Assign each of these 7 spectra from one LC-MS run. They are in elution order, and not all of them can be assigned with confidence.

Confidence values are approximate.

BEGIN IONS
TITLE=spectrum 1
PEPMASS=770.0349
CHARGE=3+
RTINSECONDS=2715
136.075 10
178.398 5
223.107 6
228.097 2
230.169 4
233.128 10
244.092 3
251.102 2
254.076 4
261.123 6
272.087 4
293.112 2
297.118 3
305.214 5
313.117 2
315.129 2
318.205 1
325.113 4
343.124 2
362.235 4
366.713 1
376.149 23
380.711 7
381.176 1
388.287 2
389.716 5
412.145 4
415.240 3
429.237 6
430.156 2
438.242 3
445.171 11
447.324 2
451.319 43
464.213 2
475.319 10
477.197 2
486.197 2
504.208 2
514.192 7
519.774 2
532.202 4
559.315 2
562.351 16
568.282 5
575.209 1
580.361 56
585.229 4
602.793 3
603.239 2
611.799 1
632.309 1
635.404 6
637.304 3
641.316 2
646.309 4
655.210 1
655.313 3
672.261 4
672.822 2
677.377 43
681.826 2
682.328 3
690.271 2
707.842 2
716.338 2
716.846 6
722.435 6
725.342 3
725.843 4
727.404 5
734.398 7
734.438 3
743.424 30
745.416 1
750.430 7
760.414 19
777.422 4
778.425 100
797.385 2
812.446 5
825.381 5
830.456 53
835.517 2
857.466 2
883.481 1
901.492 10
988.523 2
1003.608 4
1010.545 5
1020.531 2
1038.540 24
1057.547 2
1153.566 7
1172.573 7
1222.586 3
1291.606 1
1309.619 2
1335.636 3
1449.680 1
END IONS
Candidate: [TMTpro]-GLSDTPYDS[Phospho]SASYEK[TMTpro]
Assignment confidence: very strong
Modifications: a TMTpro tag on the N-terminus, phosphorylation on S9 and a TMTpro tag on K15
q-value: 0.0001
Source protein: DNA-binding protein Ikaros (IKZF1, Q13422)
Explained peaks:
136.075	Y immonium
223.107	int(SY-CO)
233.128	int(PY-CO)
251.102	int(SY)
261.123	int(PY)
293.112	int(YE)
305.214	intact tag
362.235	b1
376.149	int(PYD)
447.324	a2
451.319	y1
475.319	b2
477.197	int(DTPY)
562.351	b3
580.361	y2
677.377	b4
716.846	y10-H3PO4++
743.424	y3
750.430	a5
760.414	b5-H2O
778.425	b5
812.446	y4-H2O
830.456	y4
857.466	b6-H2O
883.481	y5-H2O
901.492	y5
988.523	y6
1010.545	a7
1020.531	b7-H2O
1038.540	b7
1057.547	y7-H3PO4
1153.566	b8
1172.573	y8-H3PO4
1222.586	b9-H3PO4
1309.619	b10-H3PO4
1335.636	y9-H3PO4

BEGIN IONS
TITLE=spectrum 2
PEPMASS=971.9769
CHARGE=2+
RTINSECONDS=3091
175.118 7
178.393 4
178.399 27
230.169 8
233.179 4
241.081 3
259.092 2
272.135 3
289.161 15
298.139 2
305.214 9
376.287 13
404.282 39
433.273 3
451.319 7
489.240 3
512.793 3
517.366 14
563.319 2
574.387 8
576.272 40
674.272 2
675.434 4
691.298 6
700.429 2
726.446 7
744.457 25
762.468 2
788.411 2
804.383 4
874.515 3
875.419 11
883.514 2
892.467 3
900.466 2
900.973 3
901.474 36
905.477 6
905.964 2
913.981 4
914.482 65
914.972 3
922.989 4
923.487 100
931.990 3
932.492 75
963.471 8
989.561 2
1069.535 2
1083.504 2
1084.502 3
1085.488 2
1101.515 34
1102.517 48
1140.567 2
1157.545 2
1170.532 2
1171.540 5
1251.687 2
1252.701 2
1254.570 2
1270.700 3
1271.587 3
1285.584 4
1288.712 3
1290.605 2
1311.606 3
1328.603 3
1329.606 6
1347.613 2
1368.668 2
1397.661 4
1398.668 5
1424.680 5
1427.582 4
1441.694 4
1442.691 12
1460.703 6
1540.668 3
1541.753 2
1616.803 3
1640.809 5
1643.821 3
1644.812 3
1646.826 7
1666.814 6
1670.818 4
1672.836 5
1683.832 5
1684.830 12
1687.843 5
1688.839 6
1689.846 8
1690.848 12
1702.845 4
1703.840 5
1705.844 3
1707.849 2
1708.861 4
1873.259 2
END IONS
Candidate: [TMTpro]-VLGTS[Phospho]PEAIDSAENR
Assignment confidence: very strong
Modifications: a TMTpro tag on the N-terminus and phosphorylation on S5
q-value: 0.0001
Source protein: Multifunctional protein CAD (CAD, P27708)
Explained peaks:
175.118	y1
272.135	y2-NH3
289.161	y2
298.139	int(PEA)
305.214	intact tag
376.287	a1
404.282	b1
489.240	y4
517.366	b2
574.387	b3
576.272	y5
674.272	y6-NH3
675.434	b4
691.298	y6
744.457	b5-H3PO4
804.383	y7
875.419	y8
922.989	prec-H3PO4++
1083.504	y10-H2O
1101.515	y10
1170.532	y11-H3PO4
1271.587	y12-H3PO4
1328.603	y13-H3PO4
1441.694	y14-H3PO4

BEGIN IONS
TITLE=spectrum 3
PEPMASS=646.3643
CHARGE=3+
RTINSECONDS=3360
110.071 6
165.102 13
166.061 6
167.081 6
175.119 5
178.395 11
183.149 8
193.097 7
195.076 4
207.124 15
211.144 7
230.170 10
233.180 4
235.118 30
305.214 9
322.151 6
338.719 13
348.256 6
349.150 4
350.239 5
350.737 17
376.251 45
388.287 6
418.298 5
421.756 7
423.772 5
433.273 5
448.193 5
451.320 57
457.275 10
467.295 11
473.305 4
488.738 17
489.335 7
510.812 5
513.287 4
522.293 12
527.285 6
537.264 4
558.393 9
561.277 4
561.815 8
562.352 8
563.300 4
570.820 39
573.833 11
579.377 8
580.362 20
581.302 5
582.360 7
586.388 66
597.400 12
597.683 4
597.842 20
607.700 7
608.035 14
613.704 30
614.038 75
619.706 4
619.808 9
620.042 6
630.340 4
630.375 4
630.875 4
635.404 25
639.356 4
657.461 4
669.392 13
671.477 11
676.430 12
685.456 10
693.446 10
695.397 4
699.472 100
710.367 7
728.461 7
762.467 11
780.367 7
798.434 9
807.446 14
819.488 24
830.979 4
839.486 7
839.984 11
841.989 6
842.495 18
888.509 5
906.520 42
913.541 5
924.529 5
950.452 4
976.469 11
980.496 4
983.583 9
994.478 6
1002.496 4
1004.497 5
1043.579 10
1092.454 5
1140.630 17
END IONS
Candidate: [TMTpro]-APIIPHSGS[Phospho]IEK[TMTpro]
Assignment confidence: very strong
Modifications: a TMTpro tag on the N-terminus, phosphorylation on S9 and a TMTpro tag on K12
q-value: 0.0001
Source protein: Zinc finger protein 830 (ZNF830, Q96NB3)
Explained peaks:
110.071	H immonium
183.149	int(PI-CO)
207.124	int(PH-CO)
211.144	int(PI)
235.118	int(PH)
305.214	intact tag
322.151	int(PHS)
348.256	a1
376.251	b1
451.320	y1
467.295	b6++
473.305	b2
510.812	b7++
522.293	y7-H3PO4++
558.393	a3
562.352	y2-H2O
570.820	y8-H3PO4++
573.833	b9-H3PO4++
580.362	y2
586.388	b3
613.704	prec-H3PO4+++
619.808	y8++
630.375	b10-H3PO4++
630.875	b10-H3PO4++ isotope
671.477	a4
693.446	y3
699.472	b4
762.467	y4-H3PO4
819.488	y5-H3PO4
906.520	y6-H3PO4
1004.497	y6
1043.579	y7-H3PO4
1140.630	y8-H3PO4

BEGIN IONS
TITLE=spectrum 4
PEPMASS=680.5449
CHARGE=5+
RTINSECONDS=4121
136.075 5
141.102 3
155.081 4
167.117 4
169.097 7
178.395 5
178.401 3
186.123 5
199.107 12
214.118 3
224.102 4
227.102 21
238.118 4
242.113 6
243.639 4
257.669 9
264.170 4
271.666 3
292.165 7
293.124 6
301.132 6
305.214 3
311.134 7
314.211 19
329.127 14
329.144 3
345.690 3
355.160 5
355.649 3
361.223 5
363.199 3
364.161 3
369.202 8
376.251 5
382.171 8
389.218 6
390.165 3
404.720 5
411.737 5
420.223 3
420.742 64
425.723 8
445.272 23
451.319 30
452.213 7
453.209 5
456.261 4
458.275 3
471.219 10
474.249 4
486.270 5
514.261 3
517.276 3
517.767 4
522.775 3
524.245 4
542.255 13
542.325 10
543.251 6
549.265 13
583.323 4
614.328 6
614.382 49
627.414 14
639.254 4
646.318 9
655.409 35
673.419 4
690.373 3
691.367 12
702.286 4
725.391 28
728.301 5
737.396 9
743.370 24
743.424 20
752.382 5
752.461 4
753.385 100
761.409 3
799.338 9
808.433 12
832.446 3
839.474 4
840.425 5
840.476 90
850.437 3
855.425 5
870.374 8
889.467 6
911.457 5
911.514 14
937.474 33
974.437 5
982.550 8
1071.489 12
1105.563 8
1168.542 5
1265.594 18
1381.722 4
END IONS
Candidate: [TMTpro]-AS[Phospho]PLPPPPPPPGAEPAC[Carbamidomethyl]PGSSAAAPEYK[TMTpro]
Assignment confidence: very strong
Modifications: a TMTpro tag on the N-terminus, phosphorylation on S2, carbamidomethylation on C17 and a TMTpro tag on K28
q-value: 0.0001
Source protein: Putative RNA-binding protein 15B (RBM15B, Q8NDT2)
Explained peaks:
136.075	Y immonium
141.102	int(PA-CO)
155.081	int(PG)
169.097	int(PA)
199.107	int(EP-CO)
214.118	int(AAA)
224.102	int(PGS-H2O)
227.102	int(EP)
242.113	int(PGS)
292.165	int(PPP)
305.214	intact tag
329.127	int(PAC[Carbamidomethyl])
329.144	int(PGSS)
355.160	int(PGAE)
376.251	b1
389.218	int(PPPP)
390.165	int(PEY)
411.737	y4-H2O++
420.223	int(PPPGA)
420.742	y4++
445.272	b2-H3PO4
451.319	y1
452.213	int(PPGAE)
456.261	y5++
471.219	int(PGSSAA)
486.270	int(PPPPP)
517.276	int(PPPPGA)
542.325	b3-H3PO4
543.251	b2
549.265	int(PPPGAE)
583.323	int(PPPPPP)
614.328	y9++
614.382	y2
655.409	b4-H3PO4
691.367	y11++
725.391	a4
743.424	y3
752.461	b5-H3PO4
753.385	b4
840.476	y4
850.437	b5
855.425	y14++
911.514	y5
982.550	y6
1381.722	y11

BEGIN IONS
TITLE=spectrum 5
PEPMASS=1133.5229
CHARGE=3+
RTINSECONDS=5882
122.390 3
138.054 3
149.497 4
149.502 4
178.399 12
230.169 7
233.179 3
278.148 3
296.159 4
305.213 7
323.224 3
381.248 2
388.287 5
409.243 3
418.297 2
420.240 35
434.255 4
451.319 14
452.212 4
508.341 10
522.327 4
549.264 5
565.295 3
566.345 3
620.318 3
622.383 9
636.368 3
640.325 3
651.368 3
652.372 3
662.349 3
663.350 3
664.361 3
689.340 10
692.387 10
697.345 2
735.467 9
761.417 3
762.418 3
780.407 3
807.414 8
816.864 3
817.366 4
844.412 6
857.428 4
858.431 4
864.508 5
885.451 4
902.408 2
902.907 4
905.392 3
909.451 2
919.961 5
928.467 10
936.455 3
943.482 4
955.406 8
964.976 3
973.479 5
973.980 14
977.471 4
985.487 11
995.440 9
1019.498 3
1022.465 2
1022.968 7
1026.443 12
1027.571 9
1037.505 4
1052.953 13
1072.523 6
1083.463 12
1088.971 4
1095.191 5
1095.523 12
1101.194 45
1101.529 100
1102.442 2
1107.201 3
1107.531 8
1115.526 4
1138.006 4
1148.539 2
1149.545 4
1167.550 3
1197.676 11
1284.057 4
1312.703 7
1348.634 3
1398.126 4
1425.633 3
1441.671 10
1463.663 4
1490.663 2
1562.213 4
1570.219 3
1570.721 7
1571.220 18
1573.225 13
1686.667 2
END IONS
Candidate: [TMTpro]-NGYGFVEFEDS[Phospho]RDADDAVYELNGK[TMTpro]
Assignment confidence: strong
Other possibilities: [TMTpro]-NGY[Phospho]GFVEFEDSRDADDAVYELNGK[TMTpro] [very weak]
Localization is not certain.
Modifications: a TMTpro tag on the N-terminus, phosphorylation on S11 and a TMTpro tag on K24
Source protein: Serine/arginine-rich splicing factor 6 (SRSF6, Q13247)
Explained peaks for the first candidate:
305.213	intact tag
451.319	y1
508.341	y2
622.383	y3
735.467	y4
864.508	y5
885.451	y13++
919.961	y14-H3PO4++
977.471	y15-H3PO4++
1027.571	y6
1115.526	y17-H3PO4++
1197.676	y8
1312.703	y9
1425.633	b23-H3PO4++
1441.671	y23-H3PO4++
1490.663	y23++

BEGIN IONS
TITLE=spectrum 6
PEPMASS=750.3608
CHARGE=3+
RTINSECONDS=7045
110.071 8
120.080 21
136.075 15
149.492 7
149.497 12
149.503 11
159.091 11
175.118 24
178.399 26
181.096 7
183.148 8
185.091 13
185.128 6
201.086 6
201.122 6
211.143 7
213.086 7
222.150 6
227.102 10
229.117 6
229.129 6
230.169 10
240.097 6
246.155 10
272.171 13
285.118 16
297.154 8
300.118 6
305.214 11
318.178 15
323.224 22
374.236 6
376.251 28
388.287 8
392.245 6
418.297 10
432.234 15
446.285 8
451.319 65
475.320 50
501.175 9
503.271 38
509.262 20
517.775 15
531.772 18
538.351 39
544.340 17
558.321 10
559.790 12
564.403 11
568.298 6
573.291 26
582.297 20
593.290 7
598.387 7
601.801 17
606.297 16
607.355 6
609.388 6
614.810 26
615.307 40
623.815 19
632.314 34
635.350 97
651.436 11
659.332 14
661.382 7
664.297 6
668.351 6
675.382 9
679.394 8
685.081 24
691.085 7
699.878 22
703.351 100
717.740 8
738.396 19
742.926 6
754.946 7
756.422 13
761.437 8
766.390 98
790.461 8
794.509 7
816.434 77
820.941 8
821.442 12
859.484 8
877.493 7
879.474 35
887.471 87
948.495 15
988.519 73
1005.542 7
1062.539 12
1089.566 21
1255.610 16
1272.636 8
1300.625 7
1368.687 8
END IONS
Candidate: [TMTpro]-AVC[Carbamidomethyl]MLS[Phospho]NTTAIAEAWAR
Assignment confidence: very strong
Modifications: a TMTpro tag on the N-terminus, carbamidomethylation on C3 and phosphorylation on S6
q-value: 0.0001
Explained peaks:
159.091	W immonium
175.118	y1
185.128	int(AI)
201.086	int(AE)
229.129	y2-NH3
246.155	y2
305.214	intact tag
376.251	b1
432.234	y3
475.320	b2
503.271	y4
607.355	a3
632.314	y5
635.350	b3
703.351	y6
738.396	a4
766.390	b4
816.434	y7
879.474	b5
887.471	y8
948.495	b6-H3PO4
988.519	y9
1062.539	b7-H3PO4
1089.566	y10
1272.636	y12-H3PO4

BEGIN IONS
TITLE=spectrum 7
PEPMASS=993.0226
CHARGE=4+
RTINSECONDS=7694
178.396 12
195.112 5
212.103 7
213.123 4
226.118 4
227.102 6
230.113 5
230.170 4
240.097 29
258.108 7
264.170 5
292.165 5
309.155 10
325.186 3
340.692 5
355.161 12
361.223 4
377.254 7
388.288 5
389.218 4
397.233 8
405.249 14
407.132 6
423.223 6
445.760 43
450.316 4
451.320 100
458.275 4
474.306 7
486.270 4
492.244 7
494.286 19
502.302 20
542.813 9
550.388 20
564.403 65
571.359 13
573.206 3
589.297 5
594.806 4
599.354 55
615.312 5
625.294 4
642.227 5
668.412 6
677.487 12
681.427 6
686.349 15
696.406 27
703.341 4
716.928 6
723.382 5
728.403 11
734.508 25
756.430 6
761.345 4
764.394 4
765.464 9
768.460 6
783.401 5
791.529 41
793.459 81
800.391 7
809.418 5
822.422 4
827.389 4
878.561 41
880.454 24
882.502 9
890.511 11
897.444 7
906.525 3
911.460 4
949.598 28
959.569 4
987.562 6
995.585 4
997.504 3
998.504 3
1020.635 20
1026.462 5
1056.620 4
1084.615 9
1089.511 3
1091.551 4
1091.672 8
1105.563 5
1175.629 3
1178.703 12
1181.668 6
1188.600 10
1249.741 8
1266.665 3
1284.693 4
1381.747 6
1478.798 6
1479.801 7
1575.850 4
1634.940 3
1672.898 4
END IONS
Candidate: [Acetyl]-SQPPPPPPPLPPPPPPPEAPQT[Phospho]PSSLASAAASGGLLK[TMTpro]
Assignment confidence: weak
Other possibilities: [Acetyl]-SQPPPPPPPLPPPPPPPEAPQTPS[Phospho]SLASAAASGGLLK[TMTpro] [very weak]; [Acetyl]-SQPPPPPPPLPPPPPPPEAPQTPSS[Phospho]LASAAASGGLLK[TMTpro] [very weak]
Localization is not certain.
Source protein: Deubiquitinating protein VCPIP1 (VCPIP1, Q96JH7)
Explained peaks for the first candidate:
230.113	a2
240.097	b2-H2O
258.108	b2
292.165	int(PPP)
355.161	b3
389.218	int(PPPP)
405.249	int(PPPL)
407.132	int(PQT[Phospho])
451.320	y1
486.270	int(PPPPP)
492.244	int(PPPEA)
502.302	int(PPPPL)
564.403	y2
589.297	int(PPPPEA)
599.354	int(PPPPPL)
615.312	int(PPPPPE)
677.487	y3
734.508	y4
791.529	y5
878.561	y6
949.598	y7
1020.635	y8
1091.672	y9
1178.703	y10
1249.741	y11

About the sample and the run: The specimen is from Homo sapiens. Conditions of this sample: extract: phosphopeptide enrichment (Fe-NTA). Enzymatic digestion was performed using trypsin. How were the spectra acquired? On Orbitrap Fusion Lumos, using HCD.